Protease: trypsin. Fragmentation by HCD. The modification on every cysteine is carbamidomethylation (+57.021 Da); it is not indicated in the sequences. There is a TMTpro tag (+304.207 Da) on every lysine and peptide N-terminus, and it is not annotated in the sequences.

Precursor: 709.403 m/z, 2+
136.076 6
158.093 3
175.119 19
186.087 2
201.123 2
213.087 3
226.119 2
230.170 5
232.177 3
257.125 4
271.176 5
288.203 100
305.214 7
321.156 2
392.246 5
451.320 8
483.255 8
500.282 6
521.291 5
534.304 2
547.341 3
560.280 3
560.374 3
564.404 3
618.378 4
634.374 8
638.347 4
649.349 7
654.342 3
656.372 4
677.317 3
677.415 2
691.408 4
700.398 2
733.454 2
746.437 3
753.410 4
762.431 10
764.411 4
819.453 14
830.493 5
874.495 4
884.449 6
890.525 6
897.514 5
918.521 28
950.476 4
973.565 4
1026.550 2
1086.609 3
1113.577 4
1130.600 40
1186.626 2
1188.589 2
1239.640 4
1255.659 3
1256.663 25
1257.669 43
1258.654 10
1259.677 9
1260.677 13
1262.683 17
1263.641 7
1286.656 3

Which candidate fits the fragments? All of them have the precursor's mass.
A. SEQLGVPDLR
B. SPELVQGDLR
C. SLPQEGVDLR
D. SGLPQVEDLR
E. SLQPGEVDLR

A, i.e. SEQLGVPDLR.

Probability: 0.99
Peak annotations:
mz,ion
158.09,y1-NH3
175.12,y1
213.09,int PD
271.18,y2-NH3
288.20,y2
305.21,intact tag
392.25,b1
483.26,y4-NH3
500.28,y4
521.29,b2
649.35,b3
656.37,y6
700.40,precursor-H2O^2
762.43,b4
819.45,b5
890.53,a6
897.51,y8
918.52,b6
1026.55,y9
1113.58,b8-NH3
1130.60,b8